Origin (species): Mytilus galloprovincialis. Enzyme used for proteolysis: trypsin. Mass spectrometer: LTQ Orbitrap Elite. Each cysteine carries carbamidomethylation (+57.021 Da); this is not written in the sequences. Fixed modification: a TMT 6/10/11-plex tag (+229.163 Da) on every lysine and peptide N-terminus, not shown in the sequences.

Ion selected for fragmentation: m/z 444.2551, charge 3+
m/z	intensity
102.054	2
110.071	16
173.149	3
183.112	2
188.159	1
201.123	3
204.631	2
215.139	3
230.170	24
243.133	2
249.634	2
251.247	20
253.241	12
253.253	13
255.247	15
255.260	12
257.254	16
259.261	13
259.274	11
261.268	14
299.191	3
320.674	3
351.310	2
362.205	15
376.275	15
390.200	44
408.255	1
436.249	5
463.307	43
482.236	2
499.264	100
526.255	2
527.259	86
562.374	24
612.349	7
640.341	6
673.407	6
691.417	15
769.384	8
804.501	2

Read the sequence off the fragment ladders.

Taking the precursor at m/z 444.2551 with its charge of 3+, we get a neutral mass of 1329.743 Da.

Stepping through the y ions from the C-terminus, beginning from water plus a proton (19.018):
y1 376.275: +357.257 = K(+229.16)
y2 463.307: +87.032 = S
y3 562.374: +99.067 = V
y4 691.417: +129.043 = E
y5 804.501: +113.084 = L/I
Subtract the last y ion from the whole peptide (MH+): 526.25 = a gap that fits C(+57.02) + H, after taking off the terminal +229.16 (order open)

b series, reading in from the N-terminus, initial value a proton (1.007):
b1 390.200: +389.193 = C(+57.02) with the terminal +229.16
b2 527.259: +137.059 = H
b3 640.341: +113.082 = L/I
b4 769.384: +129.043 = E
From the last b ion up to MH+ less water: 543.36 = a gap that fits K(+229.16) + W (order open)

The peptide CHLEVSK is the match, with a theoretical mass of 1329.748 Da. The masses do not tell L from I, so that choice is not read from the ladders.

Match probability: 0.99
Labelled peaks: 102.054 = imm(E), 110.071 = imm(H), 215.139 = LE-CO internal, 230.170 = tag ion, 243.133 = LE internal, 320.674 = b3++, 362.205 = a1, 376.275 = y1, 390.200 = b1, 463.307 = y2, 499.264 = a2, 527.259 = b2, 562.374 = y3, 612.349 = a3, 640.341 = b3, 673.407 = y4-H2O, 691.417 = y4, 769.384 = b4, 804.501 = y5